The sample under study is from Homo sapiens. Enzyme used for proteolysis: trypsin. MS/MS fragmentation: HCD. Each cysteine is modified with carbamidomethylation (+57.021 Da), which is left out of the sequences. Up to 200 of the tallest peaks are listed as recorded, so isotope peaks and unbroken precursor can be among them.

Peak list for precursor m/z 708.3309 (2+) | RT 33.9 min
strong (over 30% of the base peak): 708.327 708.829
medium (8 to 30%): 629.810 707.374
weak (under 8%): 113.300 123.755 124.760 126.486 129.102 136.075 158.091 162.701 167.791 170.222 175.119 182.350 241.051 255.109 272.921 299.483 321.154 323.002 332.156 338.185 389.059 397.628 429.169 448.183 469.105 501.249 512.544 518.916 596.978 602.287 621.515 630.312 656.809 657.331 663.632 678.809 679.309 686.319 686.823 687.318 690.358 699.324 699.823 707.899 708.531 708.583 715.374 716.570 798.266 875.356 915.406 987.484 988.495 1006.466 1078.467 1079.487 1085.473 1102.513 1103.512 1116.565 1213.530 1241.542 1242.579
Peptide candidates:
1) (ac)-DRDGNTLTYYR 99%
Theoretical neutral mass: 1414.6477 Da
Mass error: -0.3 ppm
Share of listed intensity explained: 87%
Bond coverage: 8 of 10
Source protein: Complement component C9 (C9, P02748)
Neutral mass: 1414.647 Da
Order taken from the database: G4-T6
Assigned peaks: imm. Y (136.075), y1-NH3 (158.091), y1 (175.119), y2-NH3 (321.154), y2 (338.185), b3 (429.169), y3 (501.249), y4 (602.287), y10(2+) (629.810), y10(2+) isotope (630.312), precursor-H2O(2+) (699.324), precursor-H2O(2+) isotope (699.823), precursor(2+) (708.327), precursor(2+) isotope (708.829), y5 (715.374), b8 (915.406), y8 (987.484), y8 isotope (988.495), b9 (1078.467), y9-NH3 (1085.473), y9 (1102.513), y9 isotope (1103.512), b10 (1241.542)